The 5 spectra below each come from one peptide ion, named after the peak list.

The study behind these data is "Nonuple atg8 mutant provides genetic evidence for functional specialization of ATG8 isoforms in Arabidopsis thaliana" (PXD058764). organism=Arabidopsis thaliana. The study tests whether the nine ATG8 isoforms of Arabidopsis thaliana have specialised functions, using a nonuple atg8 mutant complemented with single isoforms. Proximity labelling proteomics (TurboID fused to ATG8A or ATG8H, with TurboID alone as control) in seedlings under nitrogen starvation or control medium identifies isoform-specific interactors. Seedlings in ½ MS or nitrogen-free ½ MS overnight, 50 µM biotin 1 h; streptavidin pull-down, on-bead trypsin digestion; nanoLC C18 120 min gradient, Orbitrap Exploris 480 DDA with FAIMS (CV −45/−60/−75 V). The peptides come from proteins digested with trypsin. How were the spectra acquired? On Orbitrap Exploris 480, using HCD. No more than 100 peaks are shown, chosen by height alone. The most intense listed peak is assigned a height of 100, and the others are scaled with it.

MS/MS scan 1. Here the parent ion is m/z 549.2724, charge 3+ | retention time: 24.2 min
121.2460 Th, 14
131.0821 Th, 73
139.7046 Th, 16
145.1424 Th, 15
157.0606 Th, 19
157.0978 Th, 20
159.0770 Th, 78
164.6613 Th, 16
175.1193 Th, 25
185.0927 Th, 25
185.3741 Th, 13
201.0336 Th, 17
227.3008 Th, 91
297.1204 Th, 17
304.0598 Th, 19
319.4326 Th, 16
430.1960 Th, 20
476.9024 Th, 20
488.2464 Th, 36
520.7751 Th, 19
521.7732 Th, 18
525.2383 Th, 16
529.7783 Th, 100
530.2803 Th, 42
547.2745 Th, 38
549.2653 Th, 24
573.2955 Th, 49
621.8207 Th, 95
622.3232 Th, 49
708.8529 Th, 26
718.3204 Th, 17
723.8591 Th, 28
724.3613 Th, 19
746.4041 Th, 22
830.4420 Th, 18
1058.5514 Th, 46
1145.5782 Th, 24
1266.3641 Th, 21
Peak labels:
- 131.0821: a2
- 157.0978: internal PS-CO
- 159.0770: b2
- 185.0927: internal PS
- 520.7751: y10-H2O++
- 529.7783: y10++
- 530.2803: y10++ 13C
- 547.2745: y5
- 573.2955: y11++
- 621.8207: y12++
- 622.3232: y12++ 13C
- 746.4041: y7
- 1058.5514: y10
- 1145.5782: y11
Sequence: SASSAPSPSQAKPSSEK
Match probability: 90%
Cleavages seen: 6 of 16 | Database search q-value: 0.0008 | Precursor neutral mass: 1644.795 Da | Stretches of unproven order: S1-A2, S3-A5, P8-Q10, A11-K12, P13-K17

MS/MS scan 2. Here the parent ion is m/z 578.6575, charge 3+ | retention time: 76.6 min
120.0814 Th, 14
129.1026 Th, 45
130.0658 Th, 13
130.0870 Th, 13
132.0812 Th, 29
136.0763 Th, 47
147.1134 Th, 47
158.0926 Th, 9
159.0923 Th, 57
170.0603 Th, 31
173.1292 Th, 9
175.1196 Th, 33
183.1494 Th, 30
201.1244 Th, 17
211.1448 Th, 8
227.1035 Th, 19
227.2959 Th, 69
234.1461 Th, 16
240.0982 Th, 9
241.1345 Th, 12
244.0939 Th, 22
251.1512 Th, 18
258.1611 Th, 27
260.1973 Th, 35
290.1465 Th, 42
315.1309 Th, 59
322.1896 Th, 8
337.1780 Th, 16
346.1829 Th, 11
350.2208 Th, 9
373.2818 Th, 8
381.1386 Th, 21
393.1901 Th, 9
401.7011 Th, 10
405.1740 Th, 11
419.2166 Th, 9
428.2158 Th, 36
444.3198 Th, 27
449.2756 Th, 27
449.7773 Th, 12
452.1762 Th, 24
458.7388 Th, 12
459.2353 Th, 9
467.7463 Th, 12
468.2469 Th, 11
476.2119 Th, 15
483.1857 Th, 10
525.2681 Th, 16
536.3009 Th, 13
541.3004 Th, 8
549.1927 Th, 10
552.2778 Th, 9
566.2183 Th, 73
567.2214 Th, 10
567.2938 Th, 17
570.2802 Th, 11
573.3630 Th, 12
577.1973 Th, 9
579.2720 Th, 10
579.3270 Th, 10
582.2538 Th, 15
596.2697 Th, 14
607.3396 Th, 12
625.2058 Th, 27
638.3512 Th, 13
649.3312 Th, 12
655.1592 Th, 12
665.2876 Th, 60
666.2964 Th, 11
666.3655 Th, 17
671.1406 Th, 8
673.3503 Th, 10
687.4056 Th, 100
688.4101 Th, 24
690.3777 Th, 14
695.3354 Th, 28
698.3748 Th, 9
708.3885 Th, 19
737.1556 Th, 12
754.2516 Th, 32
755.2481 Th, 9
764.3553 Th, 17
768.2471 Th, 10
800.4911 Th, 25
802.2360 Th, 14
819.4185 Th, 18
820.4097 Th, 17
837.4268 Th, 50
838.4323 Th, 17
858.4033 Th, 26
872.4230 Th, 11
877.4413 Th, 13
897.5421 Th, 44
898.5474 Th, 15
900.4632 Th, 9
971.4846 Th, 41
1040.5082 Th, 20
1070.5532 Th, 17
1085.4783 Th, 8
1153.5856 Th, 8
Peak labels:
- 129.1026: y1-H2O
- 130.0870: y1-NH3
- 147.1134: y1
- 159.0923: imm. W
- 258.1611: a2
- 260.1973: y2
- 315.1309: internal NEA
- 322.1896: internal LHA
- 350.2208: internal VLH
- 373.2818: y3
- 419.2166: b7++
- 428.2158: internal INEA
- 444.3198: y4
- 449.2756: y8++
- 449.7773: y8++ 13C
- 458.7388: b8-H2O++
- 467.7463: b8++
- 468.2469: b8++ 13C
- 525.2681: internal PINEA
- 536.3009: b4
- 573.3630: y5
- 607.3396: b5
- 638.3512: internal PINEAI
- 687.4056: y6
- 688.4101: y6 13C
- 690.3777: b6-H2O
- 708.3885: b6
- 800.4911: y7
- 819.4185: b7-H2O
- 837.4268: b7
- 838.4323: b7 13C
- 897.5421: y8
- 898.5474: y8 13C
Sequence: WVLHATEPINEAIIK
Match probability: 99%
Cleavages seen: 11 of 14 | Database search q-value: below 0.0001 | Precursor neutral mass: 1732.951 Da | Stretches of unproven order: W1-H4

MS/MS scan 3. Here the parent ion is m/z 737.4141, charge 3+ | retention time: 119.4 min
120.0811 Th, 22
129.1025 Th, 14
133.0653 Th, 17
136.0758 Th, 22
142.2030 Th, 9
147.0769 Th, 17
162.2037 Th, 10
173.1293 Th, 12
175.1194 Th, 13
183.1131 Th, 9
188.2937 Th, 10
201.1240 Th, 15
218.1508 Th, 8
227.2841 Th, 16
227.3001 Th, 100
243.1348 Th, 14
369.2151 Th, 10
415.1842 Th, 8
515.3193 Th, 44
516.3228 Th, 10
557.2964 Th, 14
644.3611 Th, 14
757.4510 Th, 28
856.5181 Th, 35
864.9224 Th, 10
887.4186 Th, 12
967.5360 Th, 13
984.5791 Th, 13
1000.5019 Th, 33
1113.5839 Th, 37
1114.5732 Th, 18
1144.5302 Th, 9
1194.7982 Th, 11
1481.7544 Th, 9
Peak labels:
- 129.1025: y1-H2O
- 173.1293: a2
- 183.1131: b2-H2O
- 201.1240: b2
- 218.1508: y2
- 243.1348: internal LE
- 369.2151: internal PSLA
- 515.3193: y5
- 516.3228: y5 13C
- 557.2964: b11++
- 644.3611: y6
- 757.4510: y7
- 856.5181: y8
- 984.5791: y9
- 1000.5019: b10
- 1113.5839: b11
Sequence: LSGGEDKLEALLQVLEPSLAK
Match probability: 90%
Cleavages seen: 9 of 20 | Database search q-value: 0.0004 | Precursor neutral mass: 2209.220 Da | Stretches of unproven order: L1-S2, G3-A10, P17-L19, A20-K21

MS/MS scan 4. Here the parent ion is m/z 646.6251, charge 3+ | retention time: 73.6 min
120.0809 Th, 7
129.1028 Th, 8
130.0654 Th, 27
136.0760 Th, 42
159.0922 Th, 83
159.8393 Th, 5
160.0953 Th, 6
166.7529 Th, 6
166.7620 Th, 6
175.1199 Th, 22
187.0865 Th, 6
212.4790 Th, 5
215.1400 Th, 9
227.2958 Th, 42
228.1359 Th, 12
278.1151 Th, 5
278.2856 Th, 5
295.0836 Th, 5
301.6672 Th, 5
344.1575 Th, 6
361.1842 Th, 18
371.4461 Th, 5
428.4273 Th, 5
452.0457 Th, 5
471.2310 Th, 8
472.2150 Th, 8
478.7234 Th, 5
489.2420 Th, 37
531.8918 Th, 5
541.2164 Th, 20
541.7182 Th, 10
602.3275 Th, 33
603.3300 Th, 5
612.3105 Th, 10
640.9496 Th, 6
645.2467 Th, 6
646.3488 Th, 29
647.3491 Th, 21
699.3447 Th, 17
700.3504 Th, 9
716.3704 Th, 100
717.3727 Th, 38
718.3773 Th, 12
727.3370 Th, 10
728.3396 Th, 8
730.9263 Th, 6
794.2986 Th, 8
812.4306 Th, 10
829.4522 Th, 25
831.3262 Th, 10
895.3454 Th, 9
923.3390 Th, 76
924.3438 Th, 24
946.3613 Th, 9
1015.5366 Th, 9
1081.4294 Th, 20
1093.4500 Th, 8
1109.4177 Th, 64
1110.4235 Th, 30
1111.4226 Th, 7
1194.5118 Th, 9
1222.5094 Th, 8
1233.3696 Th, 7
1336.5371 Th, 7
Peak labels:
- 136.0760: imm. Y
- 159.0922: imm. W
- 160.0953: imm. W 13C
- 175.1199: y1
- 228.1359: internal IN
- 301.6672: y5++
- 344.1575: y3-NH3
- 361.1842: y3
- 471.2310: y4-H2O
- 472.2150: y4-NH3
- 489.2420: y4
- 602.3275: y5
- 603.3300: y5 13C
- 640.9496: p-NH3+++
- 699.3447: y6-NH3
- 700.3504: y6-NH3 13C
- 716.3704: y6
- 717.3727: y6 13C
- 718.3773: y6 13C2
- 794.2986: b6
- 812.4306: y7-NH3
- 829.4522: y7
- 895.3454: a7
- 923.3390: b7
- 924.3438: b7 13C
- 1015.5366: y8
- 1081.4294: a8
- 1109.4177: b8
- 1110.4235: b8 13C
- 1111.4226: b8 13C2
- 1194.5118: a9
- 1222.5094: b9
- 1336.5371: b10
Sequence: YDDRDEEWINLQGER
Match probability: 99%
Cleavages seen: 8 of 14 | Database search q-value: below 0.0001 | Precursor neutral mass: 1936.853 Da | Stretches of unproven order: Y1-E6, G13-E14

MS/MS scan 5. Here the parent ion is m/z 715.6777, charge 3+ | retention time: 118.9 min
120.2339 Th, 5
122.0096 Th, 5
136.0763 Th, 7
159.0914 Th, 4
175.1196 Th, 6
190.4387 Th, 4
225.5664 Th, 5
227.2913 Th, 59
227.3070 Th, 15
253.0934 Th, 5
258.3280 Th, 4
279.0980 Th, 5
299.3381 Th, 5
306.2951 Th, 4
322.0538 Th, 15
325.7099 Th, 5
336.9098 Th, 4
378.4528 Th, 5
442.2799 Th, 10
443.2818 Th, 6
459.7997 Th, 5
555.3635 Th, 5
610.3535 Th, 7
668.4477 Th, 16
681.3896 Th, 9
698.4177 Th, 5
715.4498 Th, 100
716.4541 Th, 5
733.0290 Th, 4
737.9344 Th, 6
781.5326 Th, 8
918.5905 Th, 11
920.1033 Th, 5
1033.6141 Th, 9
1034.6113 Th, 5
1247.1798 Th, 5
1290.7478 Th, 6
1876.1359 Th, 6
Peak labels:
- 122.0096: a1
- 136.0763: imm. Y
- 159.0914: imm. W
- 175.1196: y1
- 253.0934: internal DH
- 279.0980: internal DY
- 322.0538: b3
- 442.2799: y4
- 443.2818: y4 13C
- 459.7997: y8++
- 555.3635: y5
- 610.3535: y10++
- 668.4477: y6
- 681.3896: y12++
- 737.9344: y13++
- 781.5326: y7
- 918.5905: y8
- 1033.6141: y9
- 1034.6113: y9 13C
- 1290.7478: y11
Sequence: C(mmts)GDADYLAAWDHILIPVAR
Match probability: 99%
Cleavages seen: 12 of 18 | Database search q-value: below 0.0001 | Precursor neutral mass: 2144.011 Da | Stretches of unproven order: C1-D3, A4-Y6, P16-A18